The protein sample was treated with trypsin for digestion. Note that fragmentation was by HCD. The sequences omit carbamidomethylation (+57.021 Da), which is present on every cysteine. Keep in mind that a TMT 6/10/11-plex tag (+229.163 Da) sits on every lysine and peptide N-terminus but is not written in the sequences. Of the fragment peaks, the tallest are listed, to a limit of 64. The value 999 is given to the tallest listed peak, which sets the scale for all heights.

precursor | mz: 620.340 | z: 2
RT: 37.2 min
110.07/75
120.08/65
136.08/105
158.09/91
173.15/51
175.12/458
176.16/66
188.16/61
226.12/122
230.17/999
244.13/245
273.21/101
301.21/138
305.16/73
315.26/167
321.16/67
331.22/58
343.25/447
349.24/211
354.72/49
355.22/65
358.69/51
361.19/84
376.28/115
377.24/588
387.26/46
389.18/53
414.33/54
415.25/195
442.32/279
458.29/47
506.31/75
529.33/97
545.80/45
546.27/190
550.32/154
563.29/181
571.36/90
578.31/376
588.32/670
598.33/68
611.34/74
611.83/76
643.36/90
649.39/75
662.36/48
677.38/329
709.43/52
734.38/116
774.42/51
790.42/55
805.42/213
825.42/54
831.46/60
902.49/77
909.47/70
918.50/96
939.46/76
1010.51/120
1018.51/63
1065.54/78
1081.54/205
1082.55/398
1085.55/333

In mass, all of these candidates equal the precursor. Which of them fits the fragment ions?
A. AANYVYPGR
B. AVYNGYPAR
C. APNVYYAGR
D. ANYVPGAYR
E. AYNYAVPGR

D - ANYVPGAYR. The number of matched b and y ions is 4 for A, 6 for B, 5 for C, 11 for D and 6 for E.

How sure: 0.99
Fragment ions: 136.08 = immonium Y | 158.09 = y1-NH3 | 175.12 = y1 | 226.12 = internal PGA | 230.17 = intact tag | 273.21 = a1 | 301.21 = b1 | 321.16 = y2-NH3 | 387.26 = a2 | 389.18 = internal PGAY | 415.25 = b2 | 546.27 = y5-NH3 | 550.32 = a3 | 563.29 = y5 | 578.31 = b3 | 611.34 = precursor-H2O²⁺ | 611.83 = precursor-H2O²⁺ isotope | 649.39 = a4 | 662.36 = y6 | 677.38 = b4 | 825.42 = y7 | 831.46 = b6 | 902.49 = b7 | 939.46 = y8